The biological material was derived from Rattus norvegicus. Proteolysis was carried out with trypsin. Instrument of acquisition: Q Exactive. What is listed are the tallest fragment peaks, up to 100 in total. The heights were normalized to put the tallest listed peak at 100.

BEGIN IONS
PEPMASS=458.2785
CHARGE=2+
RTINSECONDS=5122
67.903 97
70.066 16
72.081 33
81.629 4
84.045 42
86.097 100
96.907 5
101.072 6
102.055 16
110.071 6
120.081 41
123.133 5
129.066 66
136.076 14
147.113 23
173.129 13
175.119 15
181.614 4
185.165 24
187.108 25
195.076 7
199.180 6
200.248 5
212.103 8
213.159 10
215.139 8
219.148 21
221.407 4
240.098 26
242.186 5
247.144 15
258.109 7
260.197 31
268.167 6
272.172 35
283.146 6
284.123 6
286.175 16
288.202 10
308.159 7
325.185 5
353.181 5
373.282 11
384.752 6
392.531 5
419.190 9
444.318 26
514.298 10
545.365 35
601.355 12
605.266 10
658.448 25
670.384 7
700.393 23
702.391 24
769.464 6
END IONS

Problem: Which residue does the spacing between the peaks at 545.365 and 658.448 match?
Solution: The gap comes to 113.083. The residue that fits is leucine or isoleucine (L/I), residue mass 113.084.

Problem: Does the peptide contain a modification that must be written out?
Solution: Negative.

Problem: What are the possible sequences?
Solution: EQLTAILK
Assignment confidence: confident, 99%

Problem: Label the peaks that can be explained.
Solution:
| m/z | ion |
|---|---|
| 86.097 | imm. L/I |
| 84.045 | imm. E-H2O |
| 545.365 | y5 |
| 260.197 | y2 |
| 240.098 | b2-H2O |
| 444.318 | y4 |
| 658.448 | y6 |
| 147.113 | y1 |
| 286.175 | internal LTA |
| 102.055 | a1 |
| 373.282 | y3 |
| 258.109 | b2 |
| 101.072 | imm. Q |
| 268.167 | internal LTA-H2O |
| 384.752 | y7-H2O++ |
| 353.181 | b3-H2O |
| 242.186 | y2-H2O |